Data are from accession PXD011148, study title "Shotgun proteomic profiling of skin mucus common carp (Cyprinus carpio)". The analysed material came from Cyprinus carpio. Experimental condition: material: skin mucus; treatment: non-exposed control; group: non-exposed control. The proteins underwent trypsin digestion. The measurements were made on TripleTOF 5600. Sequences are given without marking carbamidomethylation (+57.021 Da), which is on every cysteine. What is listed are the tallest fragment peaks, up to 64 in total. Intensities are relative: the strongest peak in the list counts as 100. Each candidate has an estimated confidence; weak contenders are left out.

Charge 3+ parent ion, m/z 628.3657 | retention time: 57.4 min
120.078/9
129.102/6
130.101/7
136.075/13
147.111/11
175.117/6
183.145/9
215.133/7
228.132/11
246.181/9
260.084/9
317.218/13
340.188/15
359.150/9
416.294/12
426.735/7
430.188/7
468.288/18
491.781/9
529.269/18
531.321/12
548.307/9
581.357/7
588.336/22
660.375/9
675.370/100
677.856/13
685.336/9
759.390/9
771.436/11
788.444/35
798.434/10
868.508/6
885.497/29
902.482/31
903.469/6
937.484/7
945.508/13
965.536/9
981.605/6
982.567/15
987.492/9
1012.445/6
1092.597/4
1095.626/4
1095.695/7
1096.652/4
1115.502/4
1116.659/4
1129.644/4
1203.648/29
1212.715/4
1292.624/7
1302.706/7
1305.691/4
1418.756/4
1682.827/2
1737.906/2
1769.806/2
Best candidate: IPLEKVSTLNISGDVAVK
Confidence: very strong
Not ruled out: -
Modifications: none
Formula: C84H147N21O27
Intensity explained: 56%
From protein: Uncharacterized protein lgals4 isoform X3 (lgals4, A0A9R0BDJ3)
Assigned peaks:
ion	m/z
y1	147.111
y2	246.181
y3	317.218
y4	416.294
y5	531.321
y6	588.336
y7	675.370
y8	788.444
y9	902.482
y12	1203.648
y13	1302.706
y17++	885.497
b5	581.357
b8	868.508
b9	981.605
b10	1095.626
y1-H2O	129.102
y8-NH3	771.436
a2	183.145
int(LN)	228.132
int(SGD)	260.084